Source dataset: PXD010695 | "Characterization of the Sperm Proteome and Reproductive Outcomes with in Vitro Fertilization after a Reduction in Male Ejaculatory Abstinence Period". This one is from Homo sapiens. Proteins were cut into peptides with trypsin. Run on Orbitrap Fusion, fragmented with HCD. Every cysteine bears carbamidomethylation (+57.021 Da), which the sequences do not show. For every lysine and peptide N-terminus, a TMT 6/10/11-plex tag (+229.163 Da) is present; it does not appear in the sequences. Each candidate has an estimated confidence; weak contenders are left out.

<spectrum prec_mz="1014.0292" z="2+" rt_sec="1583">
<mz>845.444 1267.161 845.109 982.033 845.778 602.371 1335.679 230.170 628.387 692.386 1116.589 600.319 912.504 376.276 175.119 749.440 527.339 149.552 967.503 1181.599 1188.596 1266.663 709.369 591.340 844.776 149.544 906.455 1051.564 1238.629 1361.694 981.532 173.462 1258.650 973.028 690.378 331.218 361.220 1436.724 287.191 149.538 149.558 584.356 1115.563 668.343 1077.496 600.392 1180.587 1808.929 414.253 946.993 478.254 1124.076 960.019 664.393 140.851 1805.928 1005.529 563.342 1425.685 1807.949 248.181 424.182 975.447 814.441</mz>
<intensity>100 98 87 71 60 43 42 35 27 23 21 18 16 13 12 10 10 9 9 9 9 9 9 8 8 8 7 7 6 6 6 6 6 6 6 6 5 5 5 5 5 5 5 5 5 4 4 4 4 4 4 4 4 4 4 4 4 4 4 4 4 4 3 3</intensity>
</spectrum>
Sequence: TM(ox)LTPGPGDYFPEK - 99%
Modified residues: oxidation on M2; Share of listed intensity explained: 40%; Backbone bonds with an ion: 10 of 13; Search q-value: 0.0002; Organism: Homo sapiens; Observed mass: 2026.044 Da; Order taken from the database: P7-D9, P12-E13
Assignments: prec-CH4SO++ = 982.033 | y(3) = 602.371 | y(10) = 1335.679 | whole tag = 230.170 | b(4)-CH4SO = 628.387 | b(4) = 692.386 | y(5) = 912.504 | y(1) = 376.276 | y(4) = 749.440 | b(3)-CH4SO = 527.339 | y(8) = 1181.599 | b(3) = 591.340 | b(9)-CH4SO = 1051.564 | y(9) = 1238.629 | b(11)-CH4SO = 1361.694 | b(1) = 331.218 | y(11) = 1436.724 | y(3)-H2O = 584.356 | b(9) = 1115.563 | y(10)++ = 668.343 | b(2)-CH4SO = 414.253 | b(2) = 478.254 | a(4) = 664.393 | prec-NH3++ = 1005.529 | a(3) = 563.342 | b(11) = 1425.685 | internal-PGPGD = 424.182